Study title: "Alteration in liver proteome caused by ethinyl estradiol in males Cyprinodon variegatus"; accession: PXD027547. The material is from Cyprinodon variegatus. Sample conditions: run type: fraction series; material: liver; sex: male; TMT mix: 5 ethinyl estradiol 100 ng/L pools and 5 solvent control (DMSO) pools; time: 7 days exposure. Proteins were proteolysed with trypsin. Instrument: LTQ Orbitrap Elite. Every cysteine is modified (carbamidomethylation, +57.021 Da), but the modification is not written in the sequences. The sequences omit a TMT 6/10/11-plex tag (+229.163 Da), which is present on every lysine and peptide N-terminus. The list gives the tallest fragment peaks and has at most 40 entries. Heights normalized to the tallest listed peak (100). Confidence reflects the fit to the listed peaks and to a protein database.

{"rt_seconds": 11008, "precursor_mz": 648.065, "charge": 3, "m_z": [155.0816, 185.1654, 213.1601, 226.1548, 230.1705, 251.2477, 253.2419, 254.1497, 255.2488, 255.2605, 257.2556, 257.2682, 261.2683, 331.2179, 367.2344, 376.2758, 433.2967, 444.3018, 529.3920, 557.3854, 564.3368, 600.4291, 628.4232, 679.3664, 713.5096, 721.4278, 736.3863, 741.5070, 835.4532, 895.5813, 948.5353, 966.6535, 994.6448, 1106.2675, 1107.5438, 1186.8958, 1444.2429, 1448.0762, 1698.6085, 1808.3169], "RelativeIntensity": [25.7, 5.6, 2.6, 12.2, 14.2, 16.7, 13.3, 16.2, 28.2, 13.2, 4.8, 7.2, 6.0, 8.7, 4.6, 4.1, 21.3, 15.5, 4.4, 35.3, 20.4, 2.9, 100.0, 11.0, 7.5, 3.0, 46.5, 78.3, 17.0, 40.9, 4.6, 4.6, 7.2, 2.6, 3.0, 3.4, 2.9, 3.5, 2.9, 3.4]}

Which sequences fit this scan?
TLLALPGVLVGDMGK
Assignment confidence: almost certain, 99%

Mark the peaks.
y(1)	376.2758
y(2)	433.2967
y(3)	564.3368
y(4)	679.3664
y(5)	736.3863
y(6)	835.4532
y(7)	948.5353
b(1)	331.2179
b(2)	444.3018
b(3)	557.3854
b(4)	628.4232
b(5)	741.5070
b(7)	895.5813
b(8)	994.6448
a(3)	529.3920
a(4)	600.4291
a(5)	713.5096
a(8)	966.6535
int PG	155.0816
int VL-CO	185.1654
int VL	213.1601
int PGV	254.1497
int LPGV	367.2344
tag ion	230.1705

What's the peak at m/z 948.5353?
m/z 948.5353 corresponds to y(7), i.e. the last 7 residues (LVGDMGK), charge 1+.

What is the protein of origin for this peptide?
Acyl-coenzyme A oxidase (A0A3Q2GIA7), residues 197 to 211; number of other genes with the same peptide: 1.

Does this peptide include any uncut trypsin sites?
Missed sites: 0.